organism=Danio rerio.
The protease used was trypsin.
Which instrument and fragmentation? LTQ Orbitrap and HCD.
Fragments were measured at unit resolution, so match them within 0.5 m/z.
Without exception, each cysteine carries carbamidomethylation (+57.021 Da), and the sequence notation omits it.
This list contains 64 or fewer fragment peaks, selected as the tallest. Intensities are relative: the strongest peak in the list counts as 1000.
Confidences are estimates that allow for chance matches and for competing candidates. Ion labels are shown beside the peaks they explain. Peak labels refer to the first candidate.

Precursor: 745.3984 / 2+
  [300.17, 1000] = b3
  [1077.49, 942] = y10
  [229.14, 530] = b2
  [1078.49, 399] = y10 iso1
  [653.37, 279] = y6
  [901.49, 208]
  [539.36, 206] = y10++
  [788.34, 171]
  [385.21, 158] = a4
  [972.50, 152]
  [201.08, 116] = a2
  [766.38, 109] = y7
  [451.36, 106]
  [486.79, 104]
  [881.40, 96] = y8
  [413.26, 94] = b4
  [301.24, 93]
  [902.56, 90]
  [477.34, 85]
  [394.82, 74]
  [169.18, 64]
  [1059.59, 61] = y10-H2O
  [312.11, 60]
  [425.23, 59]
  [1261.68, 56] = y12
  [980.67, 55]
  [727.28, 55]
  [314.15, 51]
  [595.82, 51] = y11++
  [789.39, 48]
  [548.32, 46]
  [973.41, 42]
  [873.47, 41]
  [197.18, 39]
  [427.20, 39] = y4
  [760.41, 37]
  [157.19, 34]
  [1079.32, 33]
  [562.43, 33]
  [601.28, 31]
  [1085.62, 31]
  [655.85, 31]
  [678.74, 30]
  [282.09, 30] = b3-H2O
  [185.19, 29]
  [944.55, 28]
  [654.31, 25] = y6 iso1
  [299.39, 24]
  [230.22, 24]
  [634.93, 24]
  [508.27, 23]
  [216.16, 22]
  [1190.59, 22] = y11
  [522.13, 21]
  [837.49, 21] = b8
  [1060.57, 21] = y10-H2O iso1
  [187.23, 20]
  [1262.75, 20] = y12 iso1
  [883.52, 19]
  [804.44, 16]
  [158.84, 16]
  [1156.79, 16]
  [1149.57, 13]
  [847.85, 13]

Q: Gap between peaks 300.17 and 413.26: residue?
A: The interval measures 113.09 and matches leucine or isoleucine (L/I), residue mass 113.08.

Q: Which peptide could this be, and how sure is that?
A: VEALPVDLPEHIAS (high, 99%)

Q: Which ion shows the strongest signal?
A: The peak at m/z 300.17 is b3: the first 3 residues (VEA), charge 1+.

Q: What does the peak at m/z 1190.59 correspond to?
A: What appears at m/z 1190.59 is y11, namely the last 11 residues (LPVDLPEHIAS), charge 1+.

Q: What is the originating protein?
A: Vitellogenin 6 precursor (vtg6, A0A8M1NG90), residues 908 to 921; it is shared, with other genes numbering 1.